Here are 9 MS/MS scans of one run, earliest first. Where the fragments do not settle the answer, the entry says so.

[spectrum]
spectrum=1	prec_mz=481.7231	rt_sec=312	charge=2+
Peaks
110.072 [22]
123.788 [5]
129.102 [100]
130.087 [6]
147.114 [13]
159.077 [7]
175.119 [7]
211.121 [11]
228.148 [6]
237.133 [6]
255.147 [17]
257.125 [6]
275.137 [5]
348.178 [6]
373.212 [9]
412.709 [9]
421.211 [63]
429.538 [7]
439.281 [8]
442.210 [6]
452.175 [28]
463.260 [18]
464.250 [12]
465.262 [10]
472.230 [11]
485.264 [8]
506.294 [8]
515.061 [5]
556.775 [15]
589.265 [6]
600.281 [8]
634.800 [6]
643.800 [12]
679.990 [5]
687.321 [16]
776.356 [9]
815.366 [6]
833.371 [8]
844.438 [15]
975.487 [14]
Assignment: unassigned
Neutral mass: 961.432 Da

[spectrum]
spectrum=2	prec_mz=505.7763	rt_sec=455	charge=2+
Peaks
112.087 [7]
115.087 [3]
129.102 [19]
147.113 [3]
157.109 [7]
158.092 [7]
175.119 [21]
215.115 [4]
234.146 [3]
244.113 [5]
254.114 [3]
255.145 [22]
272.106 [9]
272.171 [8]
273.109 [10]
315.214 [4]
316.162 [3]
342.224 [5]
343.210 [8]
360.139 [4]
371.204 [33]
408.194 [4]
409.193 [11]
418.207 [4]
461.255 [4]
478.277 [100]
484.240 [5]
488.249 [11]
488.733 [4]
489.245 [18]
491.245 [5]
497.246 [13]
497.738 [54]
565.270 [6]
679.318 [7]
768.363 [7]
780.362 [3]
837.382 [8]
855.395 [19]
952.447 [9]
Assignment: KTGMLAFSR
Match confidence: 0.50
Lower-ranked matches: RIFTQMSK, 0.05; none of these, 0.45
Different peptides fit this precursor.
Neutral mass: 1009.538 Da
Peak identities (top candidate): 112.087 R-NH3 immonium | 157.109 y1-H2O | 158.092 y1-NH3 | 175.119 y1 | 418.207 b4

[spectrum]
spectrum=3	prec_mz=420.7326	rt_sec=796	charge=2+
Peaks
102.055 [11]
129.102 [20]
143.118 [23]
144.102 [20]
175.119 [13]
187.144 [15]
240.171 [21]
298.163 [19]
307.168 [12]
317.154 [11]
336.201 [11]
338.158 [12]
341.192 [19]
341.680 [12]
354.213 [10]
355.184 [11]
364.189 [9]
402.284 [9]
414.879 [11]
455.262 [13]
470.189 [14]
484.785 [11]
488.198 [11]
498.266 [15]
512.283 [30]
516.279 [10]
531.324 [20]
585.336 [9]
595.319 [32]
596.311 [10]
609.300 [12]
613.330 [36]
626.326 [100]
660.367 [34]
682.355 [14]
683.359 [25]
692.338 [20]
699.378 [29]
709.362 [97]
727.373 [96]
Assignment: no confident match
Neutral mass: 839.451 Da

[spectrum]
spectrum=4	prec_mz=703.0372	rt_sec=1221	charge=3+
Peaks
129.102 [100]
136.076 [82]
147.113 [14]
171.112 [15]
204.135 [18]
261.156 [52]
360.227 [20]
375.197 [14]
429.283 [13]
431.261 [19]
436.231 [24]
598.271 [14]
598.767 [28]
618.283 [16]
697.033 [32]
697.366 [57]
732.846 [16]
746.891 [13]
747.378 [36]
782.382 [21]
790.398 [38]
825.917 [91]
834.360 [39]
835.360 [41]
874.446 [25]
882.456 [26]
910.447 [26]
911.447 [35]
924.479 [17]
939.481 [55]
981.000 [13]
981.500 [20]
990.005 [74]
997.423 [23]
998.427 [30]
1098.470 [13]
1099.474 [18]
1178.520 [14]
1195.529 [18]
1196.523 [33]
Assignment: no reliable match
Neutral mass: 2106.090 Da
Part of the spectrum fits: GIHQPDVYPTYSEQDAER (3+, m/z 702.32): 171.112 b2 | 375.197 y3 | 436.231 b4 | 618.283 y5 | 747.378 b7 | 834.360 y7 | 910.447 b8 | 997.423 y8 | 1098.470 y9 | 1195.529 y10

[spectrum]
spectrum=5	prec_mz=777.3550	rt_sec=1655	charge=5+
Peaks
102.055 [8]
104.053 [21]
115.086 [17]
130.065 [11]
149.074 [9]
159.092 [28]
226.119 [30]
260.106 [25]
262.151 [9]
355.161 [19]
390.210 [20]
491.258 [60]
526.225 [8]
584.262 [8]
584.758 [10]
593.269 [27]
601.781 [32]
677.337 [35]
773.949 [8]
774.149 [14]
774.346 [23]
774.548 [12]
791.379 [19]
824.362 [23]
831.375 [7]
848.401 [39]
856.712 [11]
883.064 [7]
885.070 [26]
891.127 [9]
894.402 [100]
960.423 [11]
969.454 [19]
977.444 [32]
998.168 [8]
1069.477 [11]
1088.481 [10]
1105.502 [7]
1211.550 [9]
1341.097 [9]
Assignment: none found
Neutral mass: 3881.739 Da

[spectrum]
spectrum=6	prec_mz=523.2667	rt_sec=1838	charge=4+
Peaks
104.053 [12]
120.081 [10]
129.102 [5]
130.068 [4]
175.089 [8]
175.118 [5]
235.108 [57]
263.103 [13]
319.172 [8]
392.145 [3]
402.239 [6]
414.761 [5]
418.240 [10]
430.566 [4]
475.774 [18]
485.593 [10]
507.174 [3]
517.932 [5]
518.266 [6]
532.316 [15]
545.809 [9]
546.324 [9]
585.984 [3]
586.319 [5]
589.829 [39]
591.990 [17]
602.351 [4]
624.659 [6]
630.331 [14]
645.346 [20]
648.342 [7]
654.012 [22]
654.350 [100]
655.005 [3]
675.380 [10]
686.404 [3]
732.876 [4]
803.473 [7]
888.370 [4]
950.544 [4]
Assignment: no reliable match
Neutral mass: 2089.038 Da
Part of the spectrum fits: DFEDIFKEKVGSR (3+, m/z 523.94): 175.118 y1 | 263.103 b2 | 319.172 y3 | 392.145 b3 | 418.240 y4 | 507.174 b4 | 675.380 y6 | 803.473 y7 | 950.544 y8

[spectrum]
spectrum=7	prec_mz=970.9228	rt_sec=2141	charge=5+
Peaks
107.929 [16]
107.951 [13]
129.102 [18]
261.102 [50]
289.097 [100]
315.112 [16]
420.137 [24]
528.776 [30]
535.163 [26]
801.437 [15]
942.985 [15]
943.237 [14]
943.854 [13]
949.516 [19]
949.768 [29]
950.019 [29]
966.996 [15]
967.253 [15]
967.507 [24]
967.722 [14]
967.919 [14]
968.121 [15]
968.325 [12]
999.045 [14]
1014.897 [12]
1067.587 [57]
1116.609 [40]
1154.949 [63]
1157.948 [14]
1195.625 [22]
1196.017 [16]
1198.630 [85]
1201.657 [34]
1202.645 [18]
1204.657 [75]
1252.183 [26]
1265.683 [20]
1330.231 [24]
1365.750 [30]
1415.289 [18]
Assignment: no confident match
Neutral mass: 4849.578 Da

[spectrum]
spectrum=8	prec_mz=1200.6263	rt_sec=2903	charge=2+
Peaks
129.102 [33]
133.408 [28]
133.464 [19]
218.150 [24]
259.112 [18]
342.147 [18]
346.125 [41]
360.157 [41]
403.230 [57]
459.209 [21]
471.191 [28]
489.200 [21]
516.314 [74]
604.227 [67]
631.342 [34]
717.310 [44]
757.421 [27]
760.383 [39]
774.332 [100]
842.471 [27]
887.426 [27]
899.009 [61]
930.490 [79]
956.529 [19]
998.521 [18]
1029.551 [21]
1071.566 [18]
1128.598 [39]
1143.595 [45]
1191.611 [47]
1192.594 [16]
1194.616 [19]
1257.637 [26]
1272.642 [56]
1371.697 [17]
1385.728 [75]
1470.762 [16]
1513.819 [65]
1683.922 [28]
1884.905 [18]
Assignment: [+42.0106]-CITEDLGIKLENVGIEDLGQAK
Match confidence: 0.99
Modifications: acetylation on the N-terminus | Chemical formula: C103H174N26O37S | Matched intensity: 93% | Neutral mass: 2399.238 Da
Peak identities: 129.102 y1-H2O | 218.150 y2 | 259.112 b2 | 342.147 b3-H2O | 346.125 int TED | 360.157 b3 | 403.230 y4 | 459.209 int ITED | 471.191 b4-H2O | 489.200 b4 | 516.314 y5 | 604.227 b5 | 631.342 y6 | 717.310 b6 | 757.421 y14²⁺ | 760.383 y7 | 774.332 b7 | 842.471 y16²⁺ | 887.426 b8 | 899.009 y17²⁺ | 930.490 y9 | 956.529 y18²⁺ | 1029.551 y10 | 1071.566 y20²⁺ | 1128.598 b10 | 1143.595 y11 | 1191.611 parent-H2O²⁺ | 1257.637 b11 | 1272.642 y12 | 1371.697 b12 | 1385.728 y13 | 1470.762 b13 | 1513.819 y14 | 1683.922 y16 | 1884.905 b17

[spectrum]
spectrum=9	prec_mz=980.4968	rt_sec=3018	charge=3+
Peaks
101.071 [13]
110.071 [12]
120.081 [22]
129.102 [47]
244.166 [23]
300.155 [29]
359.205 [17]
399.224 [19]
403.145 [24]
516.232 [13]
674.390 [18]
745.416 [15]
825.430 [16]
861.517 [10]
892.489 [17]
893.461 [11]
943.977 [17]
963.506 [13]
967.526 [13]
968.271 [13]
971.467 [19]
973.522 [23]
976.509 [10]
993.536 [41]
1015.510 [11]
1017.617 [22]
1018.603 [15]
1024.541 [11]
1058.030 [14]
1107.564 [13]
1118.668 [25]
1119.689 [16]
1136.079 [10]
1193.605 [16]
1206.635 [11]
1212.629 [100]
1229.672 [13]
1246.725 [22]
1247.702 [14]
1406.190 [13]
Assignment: SGEEIPLVIDGEEITTNLWGVGRDPSR
Match confidence: 0.60
Lower-ranked matches: none of these, 0.40
Neutral mass: 2938.469 Da
Peak identities: 359.205 y3 | 403.145 b4 | 516.232 b5 | 825.430 b8 | 943.977 y17²⁺ | 1058.030 y19²⁺ | 1107.564 y20²⁺ | 1212.629 y22²⁺

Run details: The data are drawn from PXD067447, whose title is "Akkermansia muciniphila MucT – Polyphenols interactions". Sample organism: Akkermansia muciniphila ATCC BAA-835. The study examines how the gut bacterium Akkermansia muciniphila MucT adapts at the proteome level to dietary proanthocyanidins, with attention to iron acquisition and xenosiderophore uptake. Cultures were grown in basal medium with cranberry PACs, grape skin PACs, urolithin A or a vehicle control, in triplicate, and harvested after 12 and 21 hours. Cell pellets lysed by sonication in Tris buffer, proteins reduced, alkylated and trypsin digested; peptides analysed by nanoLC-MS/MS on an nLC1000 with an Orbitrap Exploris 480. Conditions of this sample: strain: MucT (ATCC BAA-835); material: cells; medium: basal medium; treatment: vehicle control; time: 12 h. Digested with trypsin. Instrument: Orbitrap Exploris 480 (fragmentation by HCD).